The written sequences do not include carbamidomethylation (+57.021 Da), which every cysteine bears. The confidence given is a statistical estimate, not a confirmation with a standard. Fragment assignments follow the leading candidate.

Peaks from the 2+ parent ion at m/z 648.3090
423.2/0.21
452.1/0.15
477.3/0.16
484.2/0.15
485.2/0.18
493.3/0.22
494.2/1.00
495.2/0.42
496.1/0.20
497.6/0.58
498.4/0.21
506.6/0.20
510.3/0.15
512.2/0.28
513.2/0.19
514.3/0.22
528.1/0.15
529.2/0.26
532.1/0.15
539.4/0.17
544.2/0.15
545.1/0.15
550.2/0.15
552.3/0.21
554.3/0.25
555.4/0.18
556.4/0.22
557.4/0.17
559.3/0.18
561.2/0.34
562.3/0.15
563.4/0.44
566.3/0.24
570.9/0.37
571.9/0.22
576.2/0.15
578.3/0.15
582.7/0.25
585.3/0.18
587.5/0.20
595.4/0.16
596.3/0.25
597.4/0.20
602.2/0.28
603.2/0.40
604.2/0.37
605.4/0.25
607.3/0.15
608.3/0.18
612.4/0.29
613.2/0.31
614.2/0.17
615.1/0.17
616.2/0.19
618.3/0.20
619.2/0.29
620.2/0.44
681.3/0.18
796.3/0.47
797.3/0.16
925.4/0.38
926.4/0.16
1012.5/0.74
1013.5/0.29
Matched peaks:
* 423.2 = y3
* 552.3 = y4
* 563.4 = y9^2
* 681.3 = y5
* 796.3 = y6
* 797.3 = y6 iso1
* 925.4 = y7
* 926.4 = y7 iso1
* 1012.5 = y8
* 1013.5 = y8 iso1
Leading candidate: LGLSEDEEFTR 0.99
Mods: none; Elemental formula: C55H86N14O22; Theoretical neutral mass: 1294.6041 Da; Precursor error: -0.5 ppm; Share of listed intensity explained: 20%; Backbone bonds with an ion: 7 of 10; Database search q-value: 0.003; Protein match: DUF7623 domain-containing protein (TCDM_08842, V5BG02); Organism: Trypanosoma cruzi; Neutral mass: 1294.603 Da; Residues whose order the peaks leave open: L1-G2, F9-R11

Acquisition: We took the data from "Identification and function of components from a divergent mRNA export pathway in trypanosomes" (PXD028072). Taxon: Trypanosoma cruzi Dm28c. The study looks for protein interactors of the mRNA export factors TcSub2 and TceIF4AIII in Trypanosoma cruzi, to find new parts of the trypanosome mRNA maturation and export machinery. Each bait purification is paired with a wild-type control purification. Recorded for this sample: strain: Dm28c; genotype: wild type. The protein sample was treated with trypsin for digestion. The instrument used was LTQ Orbitrap XL ETD. Expect fragment mass errors of up to 0.5 m/z.